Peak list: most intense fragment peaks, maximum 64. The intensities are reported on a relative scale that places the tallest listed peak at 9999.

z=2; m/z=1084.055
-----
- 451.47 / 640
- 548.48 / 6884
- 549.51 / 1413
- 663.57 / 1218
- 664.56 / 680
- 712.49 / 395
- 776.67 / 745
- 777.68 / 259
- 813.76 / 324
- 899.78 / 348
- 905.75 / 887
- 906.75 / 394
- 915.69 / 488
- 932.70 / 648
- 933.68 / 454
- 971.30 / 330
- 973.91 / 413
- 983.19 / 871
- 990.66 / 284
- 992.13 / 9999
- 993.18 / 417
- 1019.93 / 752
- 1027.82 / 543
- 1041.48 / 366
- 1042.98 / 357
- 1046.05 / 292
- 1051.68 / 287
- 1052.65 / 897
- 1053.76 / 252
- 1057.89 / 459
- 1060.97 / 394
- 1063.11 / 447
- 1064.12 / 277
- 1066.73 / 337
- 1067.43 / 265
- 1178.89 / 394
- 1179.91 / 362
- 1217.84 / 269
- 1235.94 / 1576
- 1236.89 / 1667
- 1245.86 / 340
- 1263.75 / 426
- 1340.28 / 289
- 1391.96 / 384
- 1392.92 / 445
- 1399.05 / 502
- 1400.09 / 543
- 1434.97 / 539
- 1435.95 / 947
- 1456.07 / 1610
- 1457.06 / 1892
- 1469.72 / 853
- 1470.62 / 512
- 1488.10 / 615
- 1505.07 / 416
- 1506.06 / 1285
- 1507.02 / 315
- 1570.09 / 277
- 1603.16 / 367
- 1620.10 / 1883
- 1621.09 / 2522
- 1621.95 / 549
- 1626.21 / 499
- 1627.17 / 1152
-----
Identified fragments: 451.47: y1, 548.48: y2, 663.57: y3, 776.67: y4, 905.75: y5, 1178.89: y7, 1235.94: y8, 1399.05: y9, 1456.07: y10, 1626.21: y12, 813.76: y12++, 899.78: y14++, 712.49: b8, 932.70: b10, 1391.96: b14, 1505.07: b15, 1620.10: b16, 1217.84: y8-H2O, 915.69: b10-NH3, 1245.86: b13-NH3, 549.51: y2 M+1, 664.56: y3 M+1, 777.68: y4 M+1, 906.75: y5 M+1, 933.68: b10 M+1, 1179.91: y7 M+1, 1400.09: y9 M+1
Assignment: NAPSTAGLGYGSWEIDPK(tmtpro)
Est. probability: 0.99
Modifications: a TMTpro tag on K18; Bond coverage: 11 of 17; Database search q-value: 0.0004; Protein: Tyrosine-protein kinase BTK (BTK, Q06187); Location: 383-400; Protein's organism: Homo sapiens; Neutral mass: 2166.095 Da; Residues whose order the peaks leave open: N1-S4, T5-A6, G7-L8, S12-W13

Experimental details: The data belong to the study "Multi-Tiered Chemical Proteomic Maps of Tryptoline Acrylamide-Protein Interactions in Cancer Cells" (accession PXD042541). The sample material stems from Homo sapiens. Conditions of this sample: strain: Ramos; material: cells. Proteolytic enzyme: trypsin. Precursors were fragmented using CID. Fragment m/z values are accurate only to about 0.5.